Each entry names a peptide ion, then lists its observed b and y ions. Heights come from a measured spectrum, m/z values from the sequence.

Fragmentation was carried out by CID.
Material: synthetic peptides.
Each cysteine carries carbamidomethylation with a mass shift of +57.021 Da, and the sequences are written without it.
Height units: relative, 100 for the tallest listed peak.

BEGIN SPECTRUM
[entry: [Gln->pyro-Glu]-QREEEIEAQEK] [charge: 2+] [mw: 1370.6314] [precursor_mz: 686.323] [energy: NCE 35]
M/Z  Abund  ion
268.140  7  b2
276.155  10  y2
384.680  1  b6++
397.183  4  b3
404.214  4  y3
423.714  1  y7++
449.201  3  b7++
475.251  45  y4
484.720  1  b8++
526.226  17  b4
604.294  24  y5
613.270  3  b10++
655.268  42  b5
717.378  19  y6
768.352  45  b6
846.420  14  y7
897.395  100  b7
968.432  45  b8
975.463  6  y8
1096.491  61  b9
1104.505  9  y9
1225.533  47  b10
END SPECTRUM

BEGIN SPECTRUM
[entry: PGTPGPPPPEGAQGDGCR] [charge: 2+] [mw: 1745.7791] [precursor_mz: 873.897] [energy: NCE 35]
M/Z  Abund  ion
335.150  1  y2
392.171  20  y3
507.256  2  b6
564.219  3  y5
572.246  10  y11++
620.772  6  y12++
669.299  63  y13++
692.278  3  y6
697.810  6  y14++
746.336  100  y15++
763.315  1  y7
796.860  11  y16++
820.337  8  y8
927.457  3  b10
1046.432  4  y10
1143.485  10  y11
1183.574  1  b13
1240.596  11  b14
1337.590  9  y13
1355.623  8  b15
1394.612  2  y14
1491.665  2  y15
END SPECTRUM

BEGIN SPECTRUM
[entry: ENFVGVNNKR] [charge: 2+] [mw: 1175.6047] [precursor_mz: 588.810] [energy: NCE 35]
M/Z  Abund  ion
175.119  3  y1
244.093  10  b2
303.214  3  y2
344.198  7  y6++
391.161  24  b3
393.733  9  y7++
417.257  6  y3
467.267  31  y8++
490.230  5  b4
501.754  1  b9++
524.288  34  y9++
531.300  32  y4
547.251  2  b5
630.368  12  y5
646.320  2  b6
687.390  100  y6
760.362  1  b7
786.458  38  y7
933.526  10  y8
1002.500  1  b9
END SPECTRUM

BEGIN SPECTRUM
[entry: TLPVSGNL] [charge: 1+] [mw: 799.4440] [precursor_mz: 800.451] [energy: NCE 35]
M/Z  Abund  ion
390.198  3  y4
411.260  3  b4
555.314  3  b6
586.320  100  y6
669.357  7  b7
END SPECTRUM

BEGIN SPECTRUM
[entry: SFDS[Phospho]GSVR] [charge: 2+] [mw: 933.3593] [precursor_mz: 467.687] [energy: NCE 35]
M/Z  Abund  ion
175.119  7  y1
235.108  41  b2
274.187  3  y2
350.135  22  b3
350.637  4  y6++
361.219  1  y3
418.241  92  y4
424.171  7  y7++
574.154  2  b5
585.239  24  y5
700.266  100  y6
760.255  1  b7
END SPECTRUM

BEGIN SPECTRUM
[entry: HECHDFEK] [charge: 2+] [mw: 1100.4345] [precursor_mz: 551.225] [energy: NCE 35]
M/Z  Abund  ion
267.109  40  b2
276.155  10  y2
340.116  30  b5++
413.650  25  b6++
423.224  80  y3
427.139  25  b3
478.172  95  b7++
482.695  20  y7++
538.251  90  y4
564.198  15  b4
675.310  30  y5
679.225  85  b5
826.294  20  b6
835.340  90  y6
955.336  100  b7
964.383  45  y7
END SPECTRUM

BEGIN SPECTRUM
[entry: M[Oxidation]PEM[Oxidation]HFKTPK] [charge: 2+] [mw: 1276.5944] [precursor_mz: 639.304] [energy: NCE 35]
M/Z  Abund  ion
244.166  64  y2
245.095  24  b2
310.692  8  y5++
345.213  72  y3
374.138  36  b3
379.221  4  y6++
403.154  8  b6++
452.739  60  y7++
467.202  24  b7++
473.308  28  y4
517.260  64  y8++
521.173  12  b4
566.252  100  b9++
620.377  20  y5
658.232  16  b5
757.436  40  y6
805.301  36  b6
904.471  44  y7
933.396  80  b7
1033.514  20  y8
1034.443  44  b8
1130.566  16  y9
1131.496  16  b9
END SPECTRUM

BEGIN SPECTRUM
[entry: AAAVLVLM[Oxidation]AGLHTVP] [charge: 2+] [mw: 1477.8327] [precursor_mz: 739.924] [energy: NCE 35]
M/Z  Abund  ion
582.334  3  b12++
632.858  10  b13++
668.886  16  y13++
682.392  100  b14++
1363.777  1  b14
END SPECTRUM

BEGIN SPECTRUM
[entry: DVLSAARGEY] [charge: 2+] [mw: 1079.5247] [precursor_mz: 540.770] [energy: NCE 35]
M/Z  Abund  ion
182.081  25  y1
215.103  26  b2
311.124  2  y2
328.187  26  b3
357.201  2  b7++
368.145  13  y3
415.219  17  b4
433.722  79  y8++
450.233  29  b9++
483.256  5  y9++
486.256  13  b5
524.246  19  y4
557.293  9  b6
595.283  43  y5
666.321  30  y6
713.394  34  b7
753.353  71  y7
770.416  4  b8
866.437  49  y8
899.458  100  b9
END SPECTRUM

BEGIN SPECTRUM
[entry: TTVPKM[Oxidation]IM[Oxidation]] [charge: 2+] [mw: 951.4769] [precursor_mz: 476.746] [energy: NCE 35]
M/Z  Abund  ion
166.053  1  y1
203.103  7  b2
302.171  6  b3
326.164  6  y5++
375.698  39  y6++
554.268  2  y4
651.320  100  y5
750.389  18  y6
787.438  4  b7
END SPECTRUM

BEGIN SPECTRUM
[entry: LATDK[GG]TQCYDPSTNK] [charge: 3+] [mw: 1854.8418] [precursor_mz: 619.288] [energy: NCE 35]
M/Z  Abund  ion
185.128  4  b2
261.156  3  y2
273.648  6  y5++
286.176  3  b3
331.161  2  y6++
362.203  3  y3
372.698  3  b6++
401.203  4  b4
412.693  4  y7++
436.727  6  b7++
449.235  3  y4
492.708  23  y8++
516.743  8  b8++
546.288  78  y5
556.737  9  y9++
598.274  16  b9++
607.261  58  y10++
643.341  9  b5
655.788  20  b10++
661.315  39  y6
728.330  15  y11++
744.389  6  b6
747.830  2  b12++
785.844  13  y12++
798.354  3  b13++
824.378  30  y7
836.368  100  y13++
855.375  7  b14++
872.447  30  b7
984.409  22  y8
1032.478  2  b8
END SPECTRUM

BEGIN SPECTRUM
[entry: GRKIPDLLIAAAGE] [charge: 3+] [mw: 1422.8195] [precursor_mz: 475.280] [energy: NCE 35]
M/Z  Abund  ion
148.060  10  y1
205.082  21  y2
276.119  12  y3
276.684  1  b5++
334.198  2  b6++
347.156  3  y4
418.193  4  y5
447.282  7  b8++
455.309  4  b4
503.824  12  b9++
531.277  2  y6
539.343  9  b10++
552.362  1  b5
574.861  43  b11++
610.380  100  b12++
638.890  87  b13++
END SPECTRUM

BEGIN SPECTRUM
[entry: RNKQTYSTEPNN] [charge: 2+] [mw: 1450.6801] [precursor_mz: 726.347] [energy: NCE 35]
M/Z  Abund  ion
344.156  50  y3
399.246  3  b3
527.305  6  b4
591.275  3  y10++
603.299  8  b10++
628.353  16  b5
648.297  6  y11++
660.321  58  b11++
661.279  5  y6
791.416  20  b6
824.342  6  y7
878.448  5  b7
979.496  8  b8
1108.538  100  b9
1205.591  3  b10
END SPECTRUM